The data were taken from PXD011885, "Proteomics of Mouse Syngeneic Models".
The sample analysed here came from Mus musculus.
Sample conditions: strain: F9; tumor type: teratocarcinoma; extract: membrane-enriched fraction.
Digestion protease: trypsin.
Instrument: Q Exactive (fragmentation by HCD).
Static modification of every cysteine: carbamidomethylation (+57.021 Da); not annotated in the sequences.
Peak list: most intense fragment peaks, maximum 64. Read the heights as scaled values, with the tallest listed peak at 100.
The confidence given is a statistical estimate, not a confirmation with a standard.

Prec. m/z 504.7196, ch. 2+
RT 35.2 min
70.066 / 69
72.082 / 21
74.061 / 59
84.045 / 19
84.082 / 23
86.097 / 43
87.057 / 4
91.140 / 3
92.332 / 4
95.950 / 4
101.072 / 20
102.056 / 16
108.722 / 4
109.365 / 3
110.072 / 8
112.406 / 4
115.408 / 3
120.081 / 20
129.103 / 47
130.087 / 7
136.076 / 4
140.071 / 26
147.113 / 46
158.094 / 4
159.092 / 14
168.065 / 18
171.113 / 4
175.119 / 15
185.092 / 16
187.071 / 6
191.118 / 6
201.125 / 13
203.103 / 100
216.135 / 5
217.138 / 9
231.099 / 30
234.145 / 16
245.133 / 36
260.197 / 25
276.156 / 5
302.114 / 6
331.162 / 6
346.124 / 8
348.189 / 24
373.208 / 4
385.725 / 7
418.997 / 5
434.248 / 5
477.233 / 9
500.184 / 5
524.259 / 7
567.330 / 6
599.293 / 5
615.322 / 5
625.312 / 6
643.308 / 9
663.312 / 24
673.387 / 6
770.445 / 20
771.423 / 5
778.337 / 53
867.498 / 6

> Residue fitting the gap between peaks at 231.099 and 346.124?
Subtraction gives 115.025, which matches the residue mass of aspartate (D) (115.027).

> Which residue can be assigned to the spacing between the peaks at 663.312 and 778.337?
The interval measures 115.025 and matches aspartate (D), residue mass 115.027.

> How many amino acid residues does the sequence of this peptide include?
Residue count: 8.

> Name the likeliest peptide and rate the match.
TEDWENSK
Chance of being right: 99%
Other possibilities: none found

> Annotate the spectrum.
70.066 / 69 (?)
72.082 / 21 (?)
74.061 / 59 (a1)
84.045 / 19 (Imm-E-H2O)
84.082 / 23 (Imm-K-NH3)
86.097 / 43 (?)
87.057 / 4 (Imm-N)
91.140 / 3 (?)
92.332 / 4 (?)
95.950 / 4 (?)
101.072 / 20 (?)
102.056 / 16 (Imm-E)
108.722 / 4 (?)
109.365 / 3 (?)
110.072 / 8 (?)
112.406 / 4 (?)
115.408 / 3 (?)
120.081 / 20 (?)
129.103 / 47 (y1-H2O)
130.087 / 7 (y1-NH3)
136.076 / 4 (?)
140.071 / 26 (?)
147.113 / 46 (y1)
158.094 / 4 (?)
159.092 / 14 (Imm-W)
168.065 / 18 (?)
171.113 / 4 (?)
175.119 / 15 (?)
185.092 / 16 (?)
187.071 / 6 (?)
191.118 / 6 (?)
201.125 / 13 (?)
203.103 / 100 (a2)
216.135 / 5 (y2-H2O)
217.138 / 9 (?)
231.099 / 30 (b2)
234.145 / 16 (y2)
245.133 / 36 (?)
260.197 / 25 (?)
276.156 / 5 (?)
302.114 / 6 (?)
331.162 / 6 (y3-NH3)
346.124 / 8 (b3)
348.189 / 24 (y3)
373.208 / 4 (?)
385.725 / 7 (?)
418.997 / 5 (?)
434.248 / 5 (?)
477.233 / 9 (y4)
500.184 / 5 (?)
524.259 / 7 (?)
567.330 / 6 (?)
599.293 / 5 (?)
615.322 / 5 (?)
625.312 / 6 (?)
643.308 / 9 (?)
663.312 / 24 (y5)
673.387 / 6 (?)
770.445 / 20 (?)
771.423 / 5 (?)
778.337 / 53 (y6)
867.498 / 6 (?)

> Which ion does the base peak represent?
m/z 203.103 = a2; the first 2 residues (TE), charge 1+, minus CO.